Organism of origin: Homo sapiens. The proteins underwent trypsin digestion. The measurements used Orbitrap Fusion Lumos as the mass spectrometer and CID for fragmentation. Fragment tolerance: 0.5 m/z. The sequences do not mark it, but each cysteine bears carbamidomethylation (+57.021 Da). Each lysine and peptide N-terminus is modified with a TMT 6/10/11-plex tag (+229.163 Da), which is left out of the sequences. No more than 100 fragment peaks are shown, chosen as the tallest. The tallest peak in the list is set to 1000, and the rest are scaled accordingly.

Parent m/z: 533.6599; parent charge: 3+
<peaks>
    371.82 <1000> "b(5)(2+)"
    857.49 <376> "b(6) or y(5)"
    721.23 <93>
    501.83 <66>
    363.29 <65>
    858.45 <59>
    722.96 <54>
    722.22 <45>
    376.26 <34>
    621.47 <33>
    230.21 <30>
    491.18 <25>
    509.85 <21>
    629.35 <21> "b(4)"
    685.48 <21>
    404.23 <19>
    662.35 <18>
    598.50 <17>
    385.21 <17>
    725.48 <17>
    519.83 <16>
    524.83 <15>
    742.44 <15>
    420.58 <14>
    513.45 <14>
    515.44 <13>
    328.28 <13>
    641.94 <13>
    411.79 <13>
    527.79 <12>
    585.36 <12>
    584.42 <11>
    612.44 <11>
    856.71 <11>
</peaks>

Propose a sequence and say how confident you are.
* SSPQLDPLRK - firm